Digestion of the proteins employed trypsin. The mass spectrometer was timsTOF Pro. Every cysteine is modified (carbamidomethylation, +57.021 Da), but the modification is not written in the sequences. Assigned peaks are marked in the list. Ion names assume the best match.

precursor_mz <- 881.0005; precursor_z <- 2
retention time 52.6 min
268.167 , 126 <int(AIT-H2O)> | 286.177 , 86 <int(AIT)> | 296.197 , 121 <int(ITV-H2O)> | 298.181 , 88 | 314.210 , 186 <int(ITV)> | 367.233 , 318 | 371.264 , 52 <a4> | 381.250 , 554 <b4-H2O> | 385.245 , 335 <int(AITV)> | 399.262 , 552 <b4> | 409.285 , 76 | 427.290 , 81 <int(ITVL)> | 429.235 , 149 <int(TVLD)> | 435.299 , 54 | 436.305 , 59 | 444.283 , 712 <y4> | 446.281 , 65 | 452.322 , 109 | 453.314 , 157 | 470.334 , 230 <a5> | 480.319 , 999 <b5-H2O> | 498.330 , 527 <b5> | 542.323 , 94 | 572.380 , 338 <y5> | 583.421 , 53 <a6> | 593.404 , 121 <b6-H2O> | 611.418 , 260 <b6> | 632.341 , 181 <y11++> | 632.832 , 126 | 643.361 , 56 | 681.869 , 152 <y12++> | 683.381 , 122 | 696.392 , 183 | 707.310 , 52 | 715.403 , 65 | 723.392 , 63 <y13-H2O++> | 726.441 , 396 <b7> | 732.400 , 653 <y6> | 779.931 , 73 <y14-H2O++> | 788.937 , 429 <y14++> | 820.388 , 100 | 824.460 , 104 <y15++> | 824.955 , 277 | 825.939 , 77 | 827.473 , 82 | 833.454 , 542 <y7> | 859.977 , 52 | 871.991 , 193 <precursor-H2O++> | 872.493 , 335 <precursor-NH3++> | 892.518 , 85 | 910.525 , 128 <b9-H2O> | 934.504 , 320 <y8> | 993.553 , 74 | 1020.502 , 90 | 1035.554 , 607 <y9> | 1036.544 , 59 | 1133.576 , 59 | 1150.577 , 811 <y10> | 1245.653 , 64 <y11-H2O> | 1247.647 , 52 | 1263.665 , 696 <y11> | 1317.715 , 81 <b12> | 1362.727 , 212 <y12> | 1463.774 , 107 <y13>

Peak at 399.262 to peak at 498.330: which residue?
With a residue mass of 99.068, valine (V) matches the gap of 99.068.

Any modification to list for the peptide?
No reportable modification.

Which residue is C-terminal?
The residue is lysine (K).

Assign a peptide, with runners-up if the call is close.
LAITVLDTTTCKPLSK - firm

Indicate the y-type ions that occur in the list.
y4, y5, y6, y7, y8, y9, y10, y11, y12, y13, y14 and y15.

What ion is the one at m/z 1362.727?
m/z 1362.727 = y12; the last 12 residues (VLDTTTCKPLSK), charge 1+.

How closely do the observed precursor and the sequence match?
We calculate m/z 880.9950, so the error is +6.3 ppm.